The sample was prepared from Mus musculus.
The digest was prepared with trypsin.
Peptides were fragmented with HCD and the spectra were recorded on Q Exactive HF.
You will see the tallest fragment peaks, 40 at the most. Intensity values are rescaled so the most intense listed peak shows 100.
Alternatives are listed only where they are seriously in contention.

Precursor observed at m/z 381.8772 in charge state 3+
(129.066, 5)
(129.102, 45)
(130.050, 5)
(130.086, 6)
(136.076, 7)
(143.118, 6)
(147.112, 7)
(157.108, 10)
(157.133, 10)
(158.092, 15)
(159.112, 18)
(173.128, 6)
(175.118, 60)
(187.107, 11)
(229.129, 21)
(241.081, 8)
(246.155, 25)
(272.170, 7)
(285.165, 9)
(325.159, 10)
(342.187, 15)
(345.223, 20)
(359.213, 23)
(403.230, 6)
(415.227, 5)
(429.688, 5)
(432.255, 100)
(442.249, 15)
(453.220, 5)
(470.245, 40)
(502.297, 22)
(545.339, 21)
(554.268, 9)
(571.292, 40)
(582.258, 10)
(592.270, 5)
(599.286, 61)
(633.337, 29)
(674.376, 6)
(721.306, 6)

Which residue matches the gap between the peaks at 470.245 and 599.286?
The difference is 129.041, which corresponds to glutamate (E), residue mass 129.043.

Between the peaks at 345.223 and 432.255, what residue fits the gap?
The residue matching the gap of 87.032 is serine (S), residue mass 87.032.

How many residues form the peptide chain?
The peptide has 10 residues.

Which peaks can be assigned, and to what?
[(175.12, "y_1 +R"), (246.16, "y_2 +A"), (345.22, "y_3 +V"), (432.26, "y_4 +S"), (545.34, "y_5 +L"), (674.38, "y_6 +E"), (285.17, "b_2 +RQ"), (342.19, "b_3 +G"), (470.25, "b_4 +Q"), (599.29, "b_5 +E"), (157.11, "y_1-H2O"), (158.09, "y_1-NH3"), (229.13, "y_2-NH3"), (415.23, "y_4-NH3"), (325.16, "b_3-NH3"), (453.22, "b_4-NH3"), (582.26, "b_5-NH3"), (442.25, "a_4"), (571.29, "a_5"), (159.11, "int(SV-CO)"), (187.11, "int(SV)")]

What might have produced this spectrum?
RQGQELSVAR
Certainty: 0.99

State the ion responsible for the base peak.
Identity of m/z 432.255: y_4 - the last 4 residues (SVAR), charge 1+.

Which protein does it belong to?
UBX domain-containing protein 1 (Ubxn1, Q922Y1), residues 126 to 135.